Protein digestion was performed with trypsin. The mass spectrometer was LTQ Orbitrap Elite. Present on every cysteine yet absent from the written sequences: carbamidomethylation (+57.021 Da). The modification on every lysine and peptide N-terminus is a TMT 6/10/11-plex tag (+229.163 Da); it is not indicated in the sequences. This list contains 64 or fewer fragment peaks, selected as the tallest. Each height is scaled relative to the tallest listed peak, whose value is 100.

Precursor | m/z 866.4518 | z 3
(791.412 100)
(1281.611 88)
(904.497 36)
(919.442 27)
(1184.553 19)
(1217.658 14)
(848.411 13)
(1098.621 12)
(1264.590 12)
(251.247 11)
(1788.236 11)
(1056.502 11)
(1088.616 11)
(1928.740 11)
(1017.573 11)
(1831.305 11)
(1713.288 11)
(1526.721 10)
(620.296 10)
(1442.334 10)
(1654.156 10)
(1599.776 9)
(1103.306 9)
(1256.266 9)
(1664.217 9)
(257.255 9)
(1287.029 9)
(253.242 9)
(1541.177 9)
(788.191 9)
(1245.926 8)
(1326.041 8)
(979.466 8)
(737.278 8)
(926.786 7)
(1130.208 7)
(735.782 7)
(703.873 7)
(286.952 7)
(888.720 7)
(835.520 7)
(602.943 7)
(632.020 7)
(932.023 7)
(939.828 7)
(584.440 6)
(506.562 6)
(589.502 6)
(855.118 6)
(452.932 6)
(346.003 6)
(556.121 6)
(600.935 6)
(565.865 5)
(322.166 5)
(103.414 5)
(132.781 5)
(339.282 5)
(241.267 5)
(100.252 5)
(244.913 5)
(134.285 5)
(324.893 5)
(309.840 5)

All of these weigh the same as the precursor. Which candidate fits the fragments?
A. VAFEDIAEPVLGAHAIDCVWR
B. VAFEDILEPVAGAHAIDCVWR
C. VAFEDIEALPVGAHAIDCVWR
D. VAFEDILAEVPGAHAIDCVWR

Option D, VAFEDILAEVPGAHAIDCVWR. Per candidate, the matched b and y ions number 8 for A, 9 for B, 9 for C and 11 for D.

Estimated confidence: 99%
Fragment ions: 620.296: y(4); 791.412: b(5); 848.411: y(6); 904.497: b(6); 919.442: y(7); 1017.573: b(7); 1056.502: y(8); 1088.616: b(8); 1184.553: y(10); 1217.658: b(9); 1264.590: y(11)-NH3; 1281.611: y(11)